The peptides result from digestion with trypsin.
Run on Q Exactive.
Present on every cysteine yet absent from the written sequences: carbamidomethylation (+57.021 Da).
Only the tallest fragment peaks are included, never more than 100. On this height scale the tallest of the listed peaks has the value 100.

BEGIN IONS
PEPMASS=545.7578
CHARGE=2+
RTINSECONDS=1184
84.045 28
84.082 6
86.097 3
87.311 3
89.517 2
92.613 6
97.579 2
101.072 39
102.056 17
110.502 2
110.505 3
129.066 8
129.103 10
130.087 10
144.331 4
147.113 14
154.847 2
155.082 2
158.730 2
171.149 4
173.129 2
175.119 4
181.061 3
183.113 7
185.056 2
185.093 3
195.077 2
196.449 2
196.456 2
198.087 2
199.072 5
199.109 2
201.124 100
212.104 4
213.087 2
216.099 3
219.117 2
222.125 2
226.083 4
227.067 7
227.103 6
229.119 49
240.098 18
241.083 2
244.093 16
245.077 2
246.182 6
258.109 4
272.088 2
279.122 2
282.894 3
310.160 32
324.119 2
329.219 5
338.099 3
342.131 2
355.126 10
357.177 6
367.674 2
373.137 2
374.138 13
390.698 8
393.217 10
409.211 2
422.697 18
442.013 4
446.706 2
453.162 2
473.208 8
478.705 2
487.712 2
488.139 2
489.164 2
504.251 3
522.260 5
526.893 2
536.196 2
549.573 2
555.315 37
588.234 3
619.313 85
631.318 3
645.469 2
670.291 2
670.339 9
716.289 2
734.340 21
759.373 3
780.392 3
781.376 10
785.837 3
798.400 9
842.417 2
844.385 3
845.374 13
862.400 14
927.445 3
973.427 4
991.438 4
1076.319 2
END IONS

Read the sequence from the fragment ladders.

Precursor record: m/z 545.7578 | charge 2+ | neutral mass 1089.501 Da.

From the C-terminus, the y series, with water plus one proton (19.018) as its origin:
y1 147.113: +128.095 = K
y2 246.182: +99.069 = V
y3 393.217: +147.035 = M(+15.99)
y4 522.260: +129.043 = E
y5 619.313: +97.053 = P
y6 734.340: +115.027 = D
y7 862.400: +128.060 = Q
y8 991.438: +129.038 = E
How far from the last y ion to MH+? 99.07 = V

For the b series, read from the N-terminus and start from a proton (1.007):
b2 229.119: +228.112 = maybe D + L/I, or E + V, or M + P; order not shown
b3 357.177: +128.058 = Q

The peptide comes out as VEQDPEM(ox)VK, calculated mass 1089.501 Da.

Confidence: 0.99
Identified fragments: 84.045 (immonium E-H2O); 84.082 (immonium K-NH3); 101.072 (immonium Q); 102.056 (immonium E); 129.103 (y1-H2O); 130.087 (y1-NH3); 147.113 (y1); 185.093 (internal DP-CO); 199.109 (internal PE-CO); 201.124 (a2); 213.087 (internal DP); 216.099 (internal QD-CO); 227.103 (internal PE); 229.119 (b2); 240.098 (internal EQ-H2O); 244.093 (internal QD); 246.182 (y2); 258.109 (internal EQ); 310.160 (y5 2+); 324.119 (internal DPE-H2O); 329.219 (y3-CH4SO); 342.131 (internal DPE); 355.126 (internal EQD-H2O); 357.177 (b3); 367.674 (y6 2+); 373.137 (internal EQD); 374.138 (internal PEM(ox)); 393.217 (y3); 422.697 (y7-H2O 2+); 473.208 (internal PEM(ox)V); 487.712 (y8-NH3 2+); 489.164 (internal DPEM(ox)); 504.251 (y4-H2O); 522.260 (y4); 555.315 (y5-CH4SO); 619.313 (y5); 670.339 (y6-CH4SO); 734.340 (y6); 798.400 (y7-CH4SO); 844.385 (y7-H2O); 845.374 (y7-NH3); 862.400 (y7); 927.445 (y8-CH4SO); 973.427 (y8-H2O); 991.438 (y8)